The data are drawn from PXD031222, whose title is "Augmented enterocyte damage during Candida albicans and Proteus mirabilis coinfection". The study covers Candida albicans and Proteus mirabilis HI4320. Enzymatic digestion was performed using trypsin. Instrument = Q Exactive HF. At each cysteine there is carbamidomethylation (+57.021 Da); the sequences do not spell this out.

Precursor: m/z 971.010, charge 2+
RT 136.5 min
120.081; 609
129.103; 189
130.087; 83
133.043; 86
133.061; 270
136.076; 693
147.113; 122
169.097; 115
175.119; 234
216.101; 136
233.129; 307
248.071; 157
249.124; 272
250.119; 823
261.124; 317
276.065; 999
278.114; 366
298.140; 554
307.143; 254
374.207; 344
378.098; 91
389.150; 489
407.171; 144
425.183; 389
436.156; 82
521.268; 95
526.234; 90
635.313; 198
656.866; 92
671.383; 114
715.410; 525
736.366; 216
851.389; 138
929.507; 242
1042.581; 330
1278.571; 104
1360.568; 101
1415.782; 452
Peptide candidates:
- NYFTPYIIVDTPVKDR: fairly high, 90%
Chemical formula: C91H137N21O26; Backbone bonds with an ion: 6 of 15; Protein match: 2',3'-cyclic-nucleotide 2'-phosphodiesterase/3'-nucleotidase (cpdB, B4F2Y1); Residues: 152-167; Species: Proteus mirabilis; Precursor neutral mass: 1940.005 Da
Ions assigned:
120.081; 609 [imm F]
129.103; 189 [?]
130.087; 83 [?]
133.043; 86 [?]
133.061; 270 [?]
136.076; 693 [imm Y]
147.113; 122 [?]
169.097; 115 [?]
175.119; 234 [y1]
216.101; 136 [?]
233.129; 307 [int PY-CO]
248.071; 157 [?]
249.124; 272 [int FT]
250.119; 823 [a2]
261.124; 317 [int PY]
276.065; 999 [?]
278.114; 366 [b2]
298.140; 554 [?]
307.143; 254 [?]
374.207; 344 [int PYI]
378.098; 91 [?]
389.150; 489 [?]
407.171; 144 [b3-H2O]
425.183; 389 [b3]
436.156; 82 [?]
521.268; 95 [?]
526.234; 90 [b4]
635.313; 198 [?]
656.866; 92 [?]
671.383; 114 [?]
715.410; 525 [y6]
736.366; 216 [?]
851.389; 138 [?]
929.507; 242 [y8]
1042.581; 330 [?]
1278.571; 104 [?]
1360.568; 101 [?]
1415.782; 452 [y12]